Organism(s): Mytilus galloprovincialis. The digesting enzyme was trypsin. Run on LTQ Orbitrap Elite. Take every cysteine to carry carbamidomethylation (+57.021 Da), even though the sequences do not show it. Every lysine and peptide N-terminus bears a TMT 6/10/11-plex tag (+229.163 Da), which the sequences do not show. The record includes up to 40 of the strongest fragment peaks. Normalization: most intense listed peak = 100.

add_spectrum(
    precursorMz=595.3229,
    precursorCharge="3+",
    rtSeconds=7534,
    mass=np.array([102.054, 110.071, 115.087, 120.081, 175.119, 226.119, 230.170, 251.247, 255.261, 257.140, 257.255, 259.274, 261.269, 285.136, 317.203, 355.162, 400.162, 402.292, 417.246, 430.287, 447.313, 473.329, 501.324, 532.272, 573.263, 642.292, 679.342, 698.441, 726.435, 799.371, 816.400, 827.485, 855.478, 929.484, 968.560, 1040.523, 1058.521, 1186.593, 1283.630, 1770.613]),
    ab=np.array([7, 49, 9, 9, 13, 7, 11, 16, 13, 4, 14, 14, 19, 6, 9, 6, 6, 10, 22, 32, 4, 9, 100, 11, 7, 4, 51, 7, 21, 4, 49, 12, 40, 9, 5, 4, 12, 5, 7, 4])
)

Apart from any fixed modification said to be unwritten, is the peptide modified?
No reportable modification.

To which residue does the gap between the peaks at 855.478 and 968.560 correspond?
For a gap of 113.082, the match is leucine or isoleucine (L/I), with residue mass 113.084.

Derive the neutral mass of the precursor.
1782.947 Da, found by subtracting 1.00728 from the m/z and multiplying the difference by 3.

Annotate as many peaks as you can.
y1 +R 175.119, y3 +IE 417.246, y4 +D 532.272, y5 +F 679.342, y6 +H 816.400, y7 +I 929.484, y8 +E 1058.521, y9 +Q 1186.593, y10 +P 1283.630, b1 +S 317.203, b2 +I 430.287, b3 +A 501.324, b5 +PQ 726.435, b6 +E 855.478, b7 +I 968.560, y6-NH3 799.371, y8-H2O 1040.523, a2 402.292, a3 473.329, a5 698.441, a6 827.485, int(PQ) 226.119, int(HF-CO) 257.140, int(HF) 285.136, int(PQE) 355.162, int(HFD) 400.162, imm. E 102.054, imm. H 110.071, imm. F 120.081, cleaved tag 230.170

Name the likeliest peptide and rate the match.
SIAPQEIHFDIER
Estimated confidence: confident

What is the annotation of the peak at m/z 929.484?
At m/z 929.484: y7, corresponding to the last 7 residues (IHFDIER), charge 1+.

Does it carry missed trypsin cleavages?
None were missed.

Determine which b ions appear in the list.
b1, b2, b3, b5, b6 and b7.

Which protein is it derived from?
Uncharacterized protein (MGAL_10B066432, A0A8B6E5X7), residues 17 to 29 (other genes whose proteins hold it: 1).